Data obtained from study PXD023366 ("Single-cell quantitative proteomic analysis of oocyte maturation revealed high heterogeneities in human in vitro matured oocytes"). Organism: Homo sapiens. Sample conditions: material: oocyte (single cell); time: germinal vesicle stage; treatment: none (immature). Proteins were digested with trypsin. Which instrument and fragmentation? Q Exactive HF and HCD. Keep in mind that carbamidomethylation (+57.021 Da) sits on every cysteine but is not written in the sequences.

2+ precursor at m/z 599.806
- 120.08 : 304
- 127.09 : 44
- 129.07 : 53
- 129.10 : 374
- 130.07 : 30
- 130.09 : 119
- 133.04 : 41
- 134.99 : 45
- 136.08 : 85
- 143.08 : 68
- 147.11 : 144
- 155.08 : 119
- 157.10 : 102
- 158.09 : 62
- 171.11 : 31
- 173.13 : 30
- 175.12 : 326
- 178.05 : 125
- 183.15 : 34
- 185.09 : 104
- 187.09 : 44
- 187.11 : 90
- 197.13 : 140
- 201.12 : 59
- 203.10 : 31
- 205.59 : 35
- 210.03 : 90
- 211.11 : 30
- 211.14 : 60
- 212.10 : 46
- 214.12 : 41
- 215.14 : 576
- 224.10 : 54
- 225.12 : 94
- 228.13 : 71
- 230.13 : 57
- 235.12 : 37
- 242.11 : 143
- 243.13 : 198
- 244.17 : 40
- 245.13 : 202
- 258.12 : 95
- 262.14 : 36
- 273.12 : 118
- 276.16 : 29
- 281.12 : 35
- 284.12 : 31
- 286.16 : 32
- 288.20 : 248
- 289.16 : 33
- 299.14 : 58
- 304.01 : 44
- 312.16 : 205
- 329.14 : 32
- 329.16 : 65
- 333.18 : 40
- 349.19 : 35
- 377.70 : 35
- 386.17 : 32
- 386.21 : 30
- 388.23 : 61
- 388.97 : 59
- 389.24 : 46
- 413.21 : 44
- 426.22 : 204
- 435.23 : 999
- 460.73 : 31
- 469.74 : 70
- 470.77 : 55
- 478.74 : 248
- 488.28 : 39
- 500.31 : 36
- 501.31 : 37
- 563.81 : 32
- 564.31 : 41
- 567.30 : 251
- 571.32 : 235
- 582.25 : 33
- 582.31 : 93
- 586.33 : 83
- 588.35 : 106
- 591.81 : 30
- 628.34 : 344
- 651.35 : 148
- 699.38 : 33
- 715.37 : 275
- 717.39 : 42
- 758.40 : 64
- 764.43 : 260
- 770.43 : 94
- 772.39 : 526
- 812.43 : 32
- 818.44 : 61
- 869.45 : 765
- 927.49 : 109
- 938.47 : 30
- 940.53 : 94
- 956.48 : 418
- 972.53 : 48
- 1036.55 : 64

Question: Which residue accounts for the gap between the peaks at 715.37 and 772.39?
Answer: Observed 57.02, residue mass 57.02, matched to glycine (G).

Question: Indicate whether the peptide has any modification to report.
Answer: No modification to report.

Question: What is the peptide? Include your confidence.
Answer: EISPGSGPGEIR (confidence 0.99)

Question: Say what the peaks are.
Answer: [(175.12, "y1"), (288.20, "y2"), (571.32, "y5"), (628.34, "y6"), (715.37, "y7"), (772.39, "y8"), (869.45, "y9"), (435.23, "y9(2+)"), (956.48, "y10"), (478.74, "y10(2+)"), (243.13, "b2"), (158.09, "y1-NH3"), (349.19, "y7-H2O(2+)"), (377.70, "y8-H2O(2+)"), (426.22, "y9-H2O(2+)"), (938.47, "y10-H2O"), (469.74, "y10-H2O(2+)"), (225.12, "b2-H2O"), (312.16, "b3-H2O"), (215.14, "a2"), (127.09, "int(PG-CO)"), (155.08, "int(PG)"), (157.10, "int(SP-CO)"), (173.13, "int(IS-CO)"), (185.09, "int(SP)"), (201.12, "int(IS)"), (212.10, "int(GPG)"), (224.10, "int(SPG-H2O)"), (242.11, "int(SPG)"), (284.12, "int(PGE)"), (299.14, "int(PGSG)"), (329.14, "int(SPGS)")]

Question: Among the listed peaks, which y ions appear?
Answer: y1, y2, y5, y6, y7, y8, y9 and y10.

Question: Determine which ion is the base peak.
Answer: For m/z 435.23, the assignment is y9(2+): the last 9 residues (PGSGPGEIR), charge 2+.

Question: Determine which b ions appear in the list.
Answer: b2.